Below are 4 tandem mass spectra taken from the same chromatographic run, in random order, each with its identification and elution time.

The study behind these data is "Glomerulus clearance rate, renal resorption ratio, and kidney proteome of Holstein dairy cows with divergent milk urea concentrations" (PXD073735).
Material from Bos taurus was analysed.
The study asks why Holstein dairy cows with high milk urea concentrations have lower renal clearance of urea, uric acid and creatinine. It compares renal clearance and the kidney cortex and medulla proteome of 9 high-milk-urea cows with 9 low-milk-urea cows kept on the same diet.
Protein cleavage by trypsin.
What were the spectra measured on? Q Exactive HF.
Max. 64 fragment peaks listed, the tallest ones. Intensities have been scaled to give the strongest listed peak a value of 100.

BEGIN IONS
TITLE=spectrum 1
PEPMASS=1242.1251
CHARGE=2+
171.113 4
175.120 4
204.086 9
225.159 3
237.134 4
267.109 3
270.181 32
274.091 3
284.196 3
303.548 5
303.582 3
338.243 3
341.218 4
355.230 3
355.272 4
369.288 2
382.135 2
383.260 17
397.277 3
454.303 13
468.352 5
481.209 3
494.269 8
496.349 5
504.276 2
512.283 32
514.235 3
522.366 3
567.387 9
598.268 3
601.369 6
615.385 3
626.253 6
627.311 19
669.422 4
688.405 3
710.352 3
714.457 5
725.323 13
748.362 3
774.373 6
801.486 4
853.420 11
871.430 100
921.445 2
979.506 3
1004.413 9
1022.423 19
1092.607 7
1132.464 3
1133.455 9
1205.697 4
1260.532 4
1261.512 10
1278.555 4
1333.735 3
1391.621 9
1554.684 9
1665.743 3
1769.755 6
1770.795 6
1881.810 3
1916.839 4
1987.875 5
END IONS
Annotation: 171.113 b2, 237.134 internal HV, 267.109 internal EH, 270.181 b3, 355.272 a4, 382.135 internal DEH, 383.260 b4, 397.277 internal VLIA, 468.352 a5, 494.269 y4-18, 496.349 b5, 512.283 y4, 567.387 b6, 626.253 internal PFDEH, 627.311 y5, 714.457 b7, 725.323 internal PFDEHV, 774.373 y6, 801.486 b8, 853.420 y7-18, 871.430 y7, 1004.413 y8-18, 1022.423 y8, 1092.607 b10, 1132.464 y9-18, 1133.455 y9-17, 1205.697 b11, 1260.532 y10-18, 1261.512 y10-17, 1278.555 y10, 1333.735 b12, 1391.621 y11, 1554.684 y12, 1665.743 y13-17, 1769.755 y14, 1916.839 y15, 1987.875 y16
Proposed peptides: {"GLVLIAFSQYLQQC[+47.9847]PFDEHVK": 0.90}
tR = 81.3 min

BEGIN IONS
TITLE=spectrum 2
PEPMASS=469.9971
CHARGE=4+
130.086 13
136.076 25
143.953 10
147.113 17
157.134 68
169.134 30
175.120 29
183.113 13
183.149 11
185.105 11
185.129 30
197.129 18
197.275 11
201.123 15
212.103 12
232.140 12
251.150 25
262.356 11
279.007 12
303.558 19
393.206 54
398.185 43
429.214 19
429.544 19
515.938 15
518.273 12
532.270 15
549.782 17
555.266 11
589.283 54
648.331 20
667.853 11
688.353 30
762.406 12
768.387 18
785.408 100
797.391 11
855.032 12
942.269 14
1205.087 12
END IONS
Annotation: 136.076 Imm-Y, 157.134 a2, 169.134 internal PV-28, 175.120 y1, 185.105 y3^2+, 185.129 b2, 197.129 internal PV, 212.103 internal PN, 232.140 y2, 251.150 internal LH, 393.206 y7^2+, 398.185 internal PNW, 429.214 b4, 515.938 y13^3+, 518.273 y9^2+, 532.270 y4, 589.283 y5, 667.853 y11^2+, 688.353 y6, 768.387 y7-17, 785.408 y7
Proposed peptides: {"ALM[+15.9949]PNWLHLPVGYHGR": 0.90}
tR = 53.1 min

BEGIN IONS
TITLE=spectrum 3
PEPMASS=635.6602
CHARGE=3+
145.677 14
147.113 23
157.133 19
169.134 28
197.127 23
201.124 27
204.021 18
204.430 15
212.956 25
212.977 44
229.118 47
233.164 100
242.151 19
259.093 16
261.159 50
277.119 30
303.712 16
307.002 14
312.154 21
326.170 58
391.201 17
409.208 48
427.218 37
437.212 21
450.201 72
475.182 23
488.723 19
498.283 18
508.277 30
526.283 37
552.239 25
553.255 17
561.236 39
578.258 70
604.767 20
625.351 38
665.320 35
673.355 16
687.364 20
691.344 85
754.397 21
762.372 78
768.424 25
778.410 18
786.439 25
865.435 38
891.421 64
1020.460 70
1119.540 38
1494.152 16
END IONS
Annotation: 147.113 y1, 169.134 internal PV-28, 197.127 internal PV, 201.124 internal TV, 229.118 internal VE, 233.164 a2, 242.151 internal IQ, 259.093 internal EE, 261.159 b2, 326.170 internal PVE, 427.218 internal PVET, 437.212 y8-18^2+, 450.201 y4, 526.283 internal PVETV, 561.236 y5-17, 578.258 y5, 625.351 internal PVETVV, 687.364 b6, 691.344 y6, 762.372 y7, 768.424 b7-18, 786.439 b7, 891.421 y8, 1020.460 y9, 1119.540 y10
Proposed peptides: {"IFPVETVVEEAIQCAEK": 0.99}
tR = 84.1 min

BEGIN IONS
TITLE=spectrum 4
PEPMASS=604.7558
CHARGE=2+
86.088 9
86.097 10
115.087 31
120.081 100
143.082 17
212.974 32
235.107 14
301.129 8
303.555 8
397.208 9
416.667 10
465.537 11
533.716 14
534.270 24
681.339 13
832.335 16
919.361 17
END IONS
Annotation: 115.087 a2, 120.081 Imm-F, 143.082 b2, 235.107 internal FS, 301.129 internal HY, 397.208 y3, 416.667 y6^2+, 533.716 y8^2+, 534.270 y4, 681.339 y5, 832.335 y6, 919.361 y7
Proposed peptides: {"AAFSC[+47.9847]FHYSK": 0.90}
tR = 39.1 min